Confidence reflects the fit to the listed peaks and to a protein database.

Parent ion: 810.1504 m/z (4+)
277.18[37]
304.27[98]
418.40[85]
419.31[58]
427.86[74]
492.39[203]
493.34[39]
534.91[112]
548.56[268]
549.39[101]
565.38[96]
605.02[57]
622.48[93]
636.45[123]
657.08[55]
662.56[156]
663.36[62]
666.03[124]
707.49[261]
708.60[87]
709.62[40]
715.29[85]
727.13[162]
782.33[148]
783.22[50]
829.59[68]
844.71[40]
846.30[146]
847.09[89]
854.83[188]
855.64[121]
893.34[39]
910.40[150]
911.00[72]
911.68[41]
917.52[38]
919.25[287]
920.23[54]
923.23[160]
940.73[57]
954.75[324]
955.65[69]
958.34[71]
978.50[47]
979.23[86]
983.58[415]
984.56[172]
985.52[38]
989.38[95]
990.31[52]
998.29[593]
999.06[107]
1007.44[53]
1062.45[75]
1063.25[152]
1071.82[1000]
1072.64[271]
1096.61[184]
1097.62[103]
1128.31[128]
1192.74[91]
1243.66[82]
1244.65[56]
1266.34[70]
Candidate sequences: {"(itraq8)-LM(ox)AAM(ox)EIFSAQQQEDIK(itraq8)DEDER": "99%"}
Mods: an iTRAQ 8-plex tag on the N-terminus, oxidation on M2, oxidation on M5 and an iTRAQ 8-plex tag on K17
Formula: C122[13C]14H221N35[15N]2O49S2
Mass error: -2.0 ppm
Protein: FAS-associated factor 1 (Faf1, Q924K2)
Location: 479-500
Peak identities:
1071.82: y15^2
998.29: y14^2
983.58: b6
954.75: y13^2
919.25: y12^2
548.56: y6^2
707.49: b4
492.39: b6^2
854.83: y11^2
1096.61: b7
984.56: b6 13C
727.13: y9^2
662.56: y8^2
1063.25: b16-H2O^2 or y15-NH3^2
1128.31: y16^2
666.03: y14^3 or b9^2
636.45: b3
1097.62: b7 13C
304.27: y2
565.38: b2
622.48: b8^2
1192.74: y17^2
708.60: b4 13C
418.40: b1
1243.66: b8
1266.34: y18^2
829.59: b12^2
605.02: y7^2
1244.65: b8 13C

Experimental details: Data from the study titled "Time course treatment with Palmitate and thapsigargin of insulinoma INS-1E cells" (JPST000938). The sample comes from Rattus rattus. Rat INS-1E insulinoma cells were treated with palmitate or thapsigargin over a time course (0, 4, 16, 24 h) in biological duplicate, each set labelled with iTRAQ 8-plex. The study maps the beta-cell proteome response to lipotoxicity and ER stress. Conditions of this sample: material: INS-1E insulinoma cells; strain: INS-1E. Protein cleavage by trypsin. Instrument = LTQ Orbitrap Velos; fragmentation = CID. MS2 resolution: low (0.5 m/z tolerance).